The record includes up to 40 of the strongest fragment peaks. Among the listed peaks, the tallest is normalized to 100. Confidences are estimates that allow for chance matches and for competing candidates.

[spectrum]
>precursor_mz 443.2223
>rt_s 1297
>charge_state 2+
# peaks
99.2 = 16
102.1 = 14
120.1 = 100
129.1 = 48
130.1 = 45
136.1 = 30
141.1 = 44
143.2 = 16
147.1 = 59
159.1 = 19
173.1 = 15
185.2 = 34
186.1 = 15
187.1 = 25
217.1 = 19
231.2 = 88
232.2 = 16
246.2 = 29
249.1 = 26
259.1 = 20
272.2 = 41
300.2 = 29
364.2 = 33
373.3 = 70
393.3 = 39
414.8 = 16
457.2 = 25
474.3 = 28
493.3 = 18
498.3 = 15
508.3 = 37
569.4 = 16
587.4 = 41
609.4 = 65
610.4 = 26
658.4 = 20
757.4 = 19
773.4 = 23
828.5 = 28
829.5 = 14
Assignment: EFTDFVK, probability 99%
Chemical formula: C42H60N8O13 | Theoretical neutral mass: 884.4280 Da | Matched intensity: 38% | Protein: AAA family ATPase, CDC48 subfamily (Nmar_1223, A9A5W4) | Taxon: Nitrosopumilus maritimus | Order taken from the database: E1-F2
Fragment ions: {"y_1": 147.1, "y_2": 246.2, "y_3": 393.3, "y_4": 508.3, "y_5": 609.4, "b_4": 493.3, "y_1-18": 129.1, "b_2-18": 259.1, "a_1": 102.1, "a_2": 249.1, "imm F": 120.1, "y_5 iso1": 610.4}

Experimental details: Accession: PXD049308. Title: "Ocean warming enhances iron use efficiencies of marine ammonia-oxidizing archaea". Derived from Nitrosopumilus maritimus SCM1. The study asks how growth temperature and iron availability interact to shape iron requirements and iron use efficiency in the marine ammonia-oxidizing archaeon Nitrosopumilus maritimus SCM1. Cultures were grown at 23, 27 and 32 °C under low-iron (250 nM) and high-iron (1.25 µM) conditions, and whole-cell proteomes were compared. Sample conditions: strain: SCM1; material: whole cells; medium: trace metal clean medium with 1 mM ammonia. Cleaved with trypsin. Data acquired on Orbitrap Fusion. Low-resolution MS/MS; allow 0.5 m/z on fragment masses.